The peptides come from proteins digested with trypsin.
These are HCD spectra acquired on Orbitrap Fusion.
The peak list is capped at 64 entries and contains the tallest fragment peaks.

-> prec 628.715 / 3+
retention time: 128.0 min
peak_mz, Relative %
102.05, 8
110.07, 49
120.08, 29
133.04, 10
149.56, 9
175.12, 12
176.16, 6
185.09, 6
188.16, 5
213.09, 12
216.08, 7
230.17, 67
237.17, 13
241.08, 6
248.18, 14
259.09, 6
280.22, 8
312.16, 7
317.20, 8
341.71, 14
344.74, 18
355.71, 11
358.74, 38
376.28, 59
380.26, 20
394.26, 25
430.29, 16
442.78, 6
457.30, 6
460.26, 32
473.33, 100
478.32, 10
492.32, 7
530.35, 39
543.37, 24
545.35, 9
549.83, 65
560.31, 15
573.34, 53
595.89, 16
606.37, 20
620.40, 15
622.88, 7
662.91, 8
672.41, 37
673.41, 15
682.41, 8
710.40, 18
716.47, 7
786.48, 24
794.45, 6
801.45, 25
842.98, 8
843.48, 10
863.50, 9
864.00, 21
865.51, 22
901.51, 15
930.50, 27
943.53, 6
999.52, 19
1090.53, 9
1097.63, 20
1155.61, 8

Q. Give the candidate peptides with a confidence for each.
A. (+229.16)-K(+229.16)EAPVDLLSQIGR (99%)

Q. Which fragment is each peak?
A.
230.17  tag ion
549.83  b6 2+
358.74  b2 2+
394.26  b3 2+
786.48  y7
606.37  b7 2+
1097.63  y10
901.51  y8
673.41  y6
560.31  y5
175.12  y1
102.05  E immonium
662.91  b8 2+
312.16  int(PVD)
716.47  b2
492.32  b5 2+
442.78  b4 2+

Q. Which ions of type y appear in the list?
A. y1, y5, y6, y7, y8 and y10.

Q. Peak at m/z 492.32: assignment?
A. What appears at m/z 492.32 is b5 2+, namely the first 5 residues (KEAPV), charge 2+.